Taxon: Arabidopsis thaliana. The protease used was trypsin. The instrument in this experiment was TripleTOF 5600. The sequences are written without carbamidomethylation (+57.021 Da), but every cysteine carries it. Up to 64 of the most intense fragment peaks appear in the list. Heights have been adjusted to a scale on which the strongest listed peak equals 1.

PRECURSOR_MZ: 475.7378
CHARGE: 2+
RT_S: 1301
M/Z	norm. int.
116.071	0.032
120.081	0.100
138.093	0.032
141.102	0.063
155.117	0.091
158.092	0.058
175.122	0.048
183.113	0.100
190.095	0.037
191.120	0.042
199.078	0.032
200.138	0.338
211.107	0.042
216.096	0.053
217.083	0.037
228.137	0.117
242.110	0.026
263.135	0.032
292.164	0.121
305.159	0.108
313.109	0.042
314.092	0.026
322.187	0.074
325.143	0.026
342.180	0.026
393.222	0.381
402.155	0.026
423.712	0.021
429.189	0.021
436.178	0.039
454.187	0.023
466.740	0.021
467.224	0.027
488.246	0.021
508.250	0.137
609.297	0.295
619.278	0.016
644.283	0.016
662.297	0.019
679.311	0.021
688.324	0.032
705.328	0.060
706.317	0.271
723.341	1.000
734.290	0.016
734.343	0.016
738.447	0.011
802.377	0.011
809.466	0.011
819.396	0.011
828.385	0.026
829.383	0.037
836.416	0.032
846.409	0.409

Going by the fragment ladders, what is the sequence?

The neutral mass calculated from the precursor m/z 475.7378 and charge 2+ is 949.461 Da.

y-ion series, C-terminus onward, starting at 19.018 (water plus a proton):
y1 175.122: +156.104 = R
y2 322.187: +147.065 = F
y3 393.222: +71.035 = A
y4 508.250: +115.028 = D
y5 609.297: +101.047 = T
y6 723.341: +114.044 = N
y7 836.416: +113.075 = L/I
The whole peptide (MH+) lies 114.05 above the last y ion, matching N

b ions, from the N-terminus, starting at a proton (1.007):
b2 228.137: +227.130 = tentatively A + R, or L/I + N, or Q + V, order unknown
b3 342.180: +114.043 = N

The peptide comes out as NLNTDAFR, calculated mass 949.462 Da. The steps do not tell L from I, so the letters chosen there are not shown by the ladders.

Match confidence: almost certain, 99%
Annotation:
immonium F: 120.081
y1-NH3: 158.092
y1: 175.122
a2: 200.138
b2-NH3: 211.107
internal NT: 216.096
internal TD: 217.083
b2: 228.137
y5^2: 305.159
y2: 322.187
b3: 342.180
y3: 393.222
prec-H2O^2: 466.740
prec-NH3^2: 467.224
y4: 508.250
y5: 609.297
y6-H2O: 705.328
y6-NH3: 706.317
y6: 723.341
y7-NH3: 819.396
y7: 836.416